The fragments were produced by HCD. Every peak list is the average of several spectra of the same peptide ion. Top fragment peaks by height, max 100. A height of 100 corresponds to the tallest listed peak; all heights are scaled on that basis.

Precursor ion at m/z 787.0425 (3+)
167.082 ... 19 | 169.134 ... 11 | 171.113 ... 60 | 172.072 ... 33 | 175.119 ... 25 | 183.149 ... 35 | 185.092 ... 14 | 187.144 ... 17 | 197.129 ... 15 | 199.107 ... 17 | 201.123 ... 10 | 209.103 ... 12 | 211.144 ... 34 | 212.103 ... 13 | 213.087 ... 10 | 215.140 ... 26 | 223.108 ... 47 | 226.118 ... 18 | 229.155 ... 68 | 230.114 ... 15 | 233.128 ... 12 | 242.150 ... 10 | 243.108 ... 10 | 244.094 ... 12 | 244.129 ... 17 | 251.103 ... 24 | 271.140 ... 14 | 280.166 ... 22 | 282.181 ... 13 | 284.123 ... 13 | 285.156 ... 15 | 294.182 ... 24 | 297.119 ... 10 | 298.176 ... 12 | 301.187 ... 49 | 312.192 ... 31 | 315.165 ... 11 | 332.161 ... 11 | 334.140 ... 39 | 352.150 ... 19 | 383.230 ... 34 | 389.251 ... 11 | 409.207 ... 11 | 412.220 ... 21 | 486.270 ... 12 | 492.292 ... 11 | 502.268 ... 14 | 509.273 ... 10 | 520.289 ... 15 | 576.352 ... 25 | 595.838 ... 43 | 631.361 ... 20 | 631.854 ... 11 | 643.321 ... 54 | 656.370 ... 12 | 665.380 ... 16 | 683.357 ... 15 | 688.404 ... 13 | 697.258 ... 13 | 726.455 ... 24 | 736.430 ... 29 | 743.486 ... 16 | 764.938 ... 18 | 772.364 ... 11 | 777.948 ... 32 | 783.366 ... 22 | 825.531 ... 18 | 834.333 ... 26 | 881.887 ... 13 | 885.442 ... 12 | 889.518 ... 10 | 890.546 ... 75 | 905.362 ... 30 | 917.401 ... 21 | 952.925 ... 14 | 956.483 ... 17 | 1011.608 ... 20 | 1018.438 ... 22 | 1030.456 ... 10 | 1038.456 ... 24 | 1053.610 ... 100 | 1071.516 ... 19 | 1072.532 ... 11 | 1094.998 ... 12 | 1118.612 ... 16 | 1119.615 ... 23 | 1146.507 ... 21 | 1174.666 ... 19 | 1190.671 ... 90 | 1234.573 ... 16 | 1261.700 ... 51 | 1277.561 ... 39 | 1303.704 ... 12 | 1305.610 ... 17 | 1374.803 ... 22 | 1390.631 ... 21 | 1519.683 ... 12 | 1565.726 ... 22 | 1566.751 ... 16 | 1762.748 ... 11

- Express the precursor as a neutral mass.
  From (m/z − 1.00728) × 3 we get 2358.106 Da.

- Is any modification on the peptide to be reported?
  Yes, report dioxidation on L7.

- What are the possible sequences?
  {"SYTLPSL(diox)PYAYDALEPHFDK": 0.99}

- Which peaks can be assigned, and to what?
  409.21 (y3); 643.32 (y5); 772.36 (y6); 885.44 (y7); 956.48 (y8); 1071.52 (y9); 1234.57 (y10); 1305.61 (y11); 1565.73 (y13); 783.37 (y13 2+); 251.10 (b2); 352.15 (b3); 244.13 (y2-H2O); 334.14 (b3-H2O); 223.11 (a2); 1072.53 (y9 M+1); 1566.75 (y13 M+1)

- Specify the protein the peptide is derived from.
  Superoxide dismutase [Mn] (sodA, P00448), residues 2 to 21.